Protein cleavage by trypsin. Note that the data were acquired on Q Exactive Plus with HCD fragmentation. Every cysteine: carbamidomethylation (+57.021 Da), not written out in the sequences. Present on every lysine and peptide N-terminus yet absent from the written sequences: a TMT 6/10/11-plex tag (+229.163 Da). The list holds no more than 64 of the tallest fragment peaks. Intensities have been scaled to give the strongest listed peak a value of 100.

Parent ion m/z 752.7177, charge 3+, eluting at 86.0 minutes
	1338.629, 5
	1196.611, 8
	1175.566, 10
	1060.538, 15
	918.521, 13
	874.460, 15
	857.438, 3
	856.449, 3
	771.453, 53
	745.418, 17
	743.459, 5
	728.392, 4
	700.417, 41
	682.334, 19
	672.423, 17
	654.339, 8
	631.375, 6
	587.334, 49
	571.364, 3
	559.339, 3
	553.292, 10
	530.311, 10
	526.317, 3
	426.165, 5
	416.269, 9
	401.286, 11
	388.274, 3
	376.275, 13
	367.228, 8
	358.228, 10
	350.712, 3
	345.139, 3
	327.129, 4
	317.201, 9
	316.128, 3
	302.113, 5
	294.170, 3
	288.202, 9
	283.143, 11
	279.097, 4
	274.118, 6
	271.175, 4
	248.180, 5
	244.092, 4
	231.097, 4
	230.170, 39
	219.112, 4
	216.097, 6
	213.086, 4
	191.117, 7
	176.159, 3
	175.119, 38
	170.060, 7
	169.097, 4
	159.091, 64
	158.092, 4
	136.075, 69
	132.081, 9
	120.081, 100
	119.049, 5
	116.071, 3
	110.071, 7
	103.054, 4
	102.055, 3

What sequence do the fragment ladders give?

Precursor neutral mass is 2255.131 Da (m/z 752.7177, charge state 3+).

Reading the y ions from the C-terminus, with water plus a proton (19.018) as the start:
y1 175.119: +156.101 = R
y2 288.202: +113.083 = L/I
y3 401.286: +113.084 = L/I
y5 631.375: +230.089 = perhaps E + T, or M + V (order unknown)
y6 745.418: +114.043 = N
y7 874.460: +129.042 = E
y8 1060.538: +186.078 = W
y9 1175.566: +115.028 = D
y10 1338.629: +163.063 = Y
What is left from the last y ion to MH+: 917.51 = an unresolved gap

b ions read from the N-terminal end; the starting point is a proton (1.007):
b1 317.201: +316.194 = S with the terminal +229.16
b2 416.269: +99.068 = V
b3 530.311: +114.042 = N
b4 587.334: +57.023 = G
b5 700.417: +113.083 = L/I
b6 771.453: +71.036 = A
b7 918.521: +147.068 = F
b9 1196.611: +278.090 = perhaps D + Y, or F + M, or M + M(+15.99) (order unknown)

Together the steps give SVNGLAFYDWEN(230.089 Da)LLR, with each open stretch written as its mass. I and L are not distinguished.

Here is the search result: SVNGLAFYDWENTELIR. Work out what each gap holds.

- TE: calculated 230.090, observed 230.089
Its calculated mass is 2255.143 Da, and the precursor gives 2255.131.

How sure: 0.99
Fragment matches: imm(E) 102.06 | imm(F) 120.08 | imm(Y) 136.08 | y(1)-NH3 158.09 | imm(W) 159.09 | y(1) 175.12 | internal-AF-CO 191.12 | internal-TE-H2O 213.09 | internal-NT 216.10 | internal-AF 219.11 | intact tag 230.17 | internal-TE 231.10 | internal-EN 244.09 | y(2)-NH3 271.18 | internal-DW-CO 274.12 | internal-YD 279.10 | y(2) 288.20 | internal-DW 302.11 | internal-WE 316.13 | b(1) 317.20 | internal-ENT-H2O 327.13 | internal-ENT 345.14 | a(2) 388.27 | y(3) 401.29 | b(2) 416.27 | internal-FYD 426.17 | b(3) 530.31 | a(4) 559.34 | b(4) 587.33 | y(5) 631.38 | a(5) 672.42 | b(5) 700.42 | y(6)-NH3 728.39 | a(6) 743.46 | y(6) 745.42 | b(6) 771.45 | y(7)-H2O 856.45 | y(7)-NH3 857.44 | y(7) 874.46 | b(7) 918.52 | y(8) 1060.54 | y(9) 1175.57 | b(9) 1196.61 | y(10) 1338.63